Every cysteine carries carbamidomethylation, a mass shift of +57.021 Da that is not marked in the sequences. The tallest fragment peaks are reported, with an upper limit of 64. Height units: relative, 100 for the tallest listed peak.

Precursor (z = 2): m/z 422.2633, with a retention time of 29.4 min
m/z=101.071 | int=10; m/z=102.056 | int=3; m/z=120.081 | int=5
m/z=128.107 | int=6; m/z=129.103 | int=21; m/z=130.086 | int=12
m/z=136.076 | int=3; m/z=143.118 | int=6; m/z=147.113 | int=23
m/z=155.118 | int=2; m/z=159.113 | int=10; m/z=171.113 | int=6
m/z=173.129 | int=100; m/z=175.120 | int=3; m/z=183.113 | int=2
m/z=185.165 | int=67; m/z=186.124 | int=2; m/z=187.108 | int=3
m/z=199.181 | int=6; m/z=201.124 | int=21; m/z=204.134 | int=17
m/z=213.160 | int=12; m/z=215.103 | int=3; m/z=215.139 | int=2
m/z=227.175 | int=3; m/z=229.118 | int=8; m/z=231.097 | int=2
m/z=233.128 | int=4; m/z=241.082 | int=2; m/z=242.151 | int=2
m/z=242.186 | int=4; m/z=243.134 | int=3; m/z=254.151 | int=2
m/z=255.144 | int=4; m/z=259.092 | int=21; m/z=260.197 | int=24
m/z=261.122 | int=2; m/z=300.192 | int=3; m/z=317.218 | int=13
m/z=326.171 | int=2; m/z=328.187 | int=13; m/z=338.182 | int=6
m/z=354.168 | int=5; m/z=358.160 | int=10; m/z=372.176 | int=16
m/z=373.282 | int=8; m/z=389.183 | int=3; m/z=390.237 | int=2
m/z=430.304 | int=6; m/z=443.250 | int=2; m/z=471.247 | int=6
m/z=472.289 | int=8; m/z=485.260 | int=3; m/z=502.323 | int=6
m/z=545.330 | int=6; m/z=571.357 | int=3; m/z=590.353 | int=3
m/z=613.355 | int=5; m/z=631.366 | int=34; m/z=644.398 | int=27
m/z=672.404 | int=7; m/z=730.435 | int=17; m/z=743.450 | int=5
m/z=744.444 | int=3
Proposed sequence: VLEEIIK (low) / VIEEIIK (low)
I/L variants: identical fragment masses.
Neutral mass: 842.512 Da
Marked peaks under the best match:
- imm E, 102.056
- y1-H2O, 129.103
- y1-NH3, 130.086
- y1, 147.113
- a2, 185.165
- b2, 213.160
- y2-H2O, 242.186
- y2, 260.197
- LEE-H2O internal, 354.168
- LEE internal, 372.176
- y3, 373.282
- a4, 443.250
- b4, 471.247
- LEEI internal, 485.260
- y4, 502.323
- y5-H2O, 613.355
- y5, 631.366
- y6, 744.444

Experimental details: The enzyme used for digestion was trypsin. Peptides were fragmented with HCD and the spectra were recorded on Q Exactive HF.